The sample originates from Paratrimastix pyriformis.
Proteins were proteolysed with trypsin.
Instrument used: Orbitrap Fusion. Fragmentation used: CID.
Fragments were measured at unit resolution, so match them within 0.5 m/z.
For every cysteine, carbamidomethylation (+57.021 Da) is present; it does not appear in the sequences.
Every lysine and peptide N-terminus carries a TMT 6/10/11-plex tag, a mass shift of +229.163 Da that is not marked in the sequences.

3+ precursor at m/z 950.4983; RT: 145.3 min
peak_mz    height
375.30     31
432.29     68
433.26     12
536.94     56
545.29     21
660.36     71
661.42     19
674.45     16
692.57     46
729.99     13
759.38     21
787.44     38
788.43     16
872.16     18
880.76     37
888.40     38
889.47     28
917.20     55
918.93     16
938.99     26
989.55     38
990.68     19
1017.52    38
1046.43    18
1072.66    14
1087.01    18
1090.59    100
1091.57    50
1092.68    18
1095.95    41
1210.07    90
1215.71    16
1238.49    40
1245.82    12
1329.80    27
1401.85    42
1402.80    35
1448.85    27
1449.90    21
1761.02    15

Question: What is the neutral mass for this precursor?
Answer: Evaluating 3 × (m/z − 1.00728) gives 2848.473 Da.

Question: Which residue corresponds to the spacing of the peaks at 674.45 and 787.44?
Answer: The difference is 112.99, which corresponds to leucine or isoleucine (L/I), residue mass 113.08.

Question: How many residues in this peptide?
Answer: Peptide length = 24 residues.

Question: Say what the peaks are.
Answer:
m/z 375.30: y3
m/z 432.29: y4
m/z 433.26: y4 M+1
m/z 545.29: y5
m/z 660.36: y6
m/z 661.42: y6 M+1
m/z 674.45: b4
m/z 729.99: b12++
m/z 759.38: y7
m/z 787.44: b5
m/z 788.43: b5 M+1
m/z 880.76: y16++
m/z 888.40: y8 or b6
m/z 917.20: b15++
m/z 989.55: b7
m/z 990.68: b7 M+1
m/z 1017.52: y9
m/z 1046.43: b17++
m/z 1072.66: b8-H2O
m/z 1090.59: b8
m/z 1091.57: b8 M+1
m/z 1095.95: b18++
m/z 1210.07: y22++ or b20++
m/z 1238.49: b21++
m/z 1401.85: b11
m/z 1402.80: b11 M+1
m/z 1448.85: y13
m/z 1449.90: y13 M+1

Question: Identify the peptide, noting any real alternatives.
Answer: SNENITTTPTIGFNLEEVDIGSIR 99%

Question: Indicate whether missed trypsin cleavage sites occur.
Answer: No.

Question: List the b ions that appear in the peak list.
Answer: b4, b5, b7, b8, b11, b12, b15, b17, b18 and b21.